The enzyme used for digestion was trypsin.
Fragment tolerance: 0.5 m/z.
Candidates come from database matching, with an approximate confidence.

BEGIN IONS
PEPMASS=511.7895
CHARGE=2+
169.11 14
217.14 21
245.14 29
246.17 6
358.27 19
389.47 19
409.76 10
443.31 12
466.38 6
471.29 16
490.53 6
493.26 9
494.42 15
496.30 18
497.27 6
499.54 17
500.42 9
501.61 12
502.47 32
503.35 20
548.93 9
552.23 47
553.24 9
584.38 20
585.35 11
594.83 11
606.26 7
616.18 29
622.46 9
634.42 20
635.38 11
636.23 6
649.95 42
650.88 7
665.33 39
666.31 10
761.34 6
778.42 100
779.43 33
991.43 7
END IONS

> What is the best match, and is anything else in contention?
LMLLYNQK (secure, 99%)

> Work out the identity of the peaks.
* 552.23 = y4
* 665.33 = y5
* 778.42 = y6
* 245.14 = b2
* 358.27 = b3
* 471.29 = b4
* 634.42 = b5
* 761.34 = y6-17
* 217.14 = a2
* 443.31 = a4
* 502.47 = p-18^2
* 553.24 = y4+i
* 635.38 = b5+i
* 666.31 = y5+i
* 779.43 = y6+i

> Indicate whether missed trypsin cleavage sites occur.
The peptide contains none.

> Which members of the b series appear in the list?
b2, b3, b4 and b5.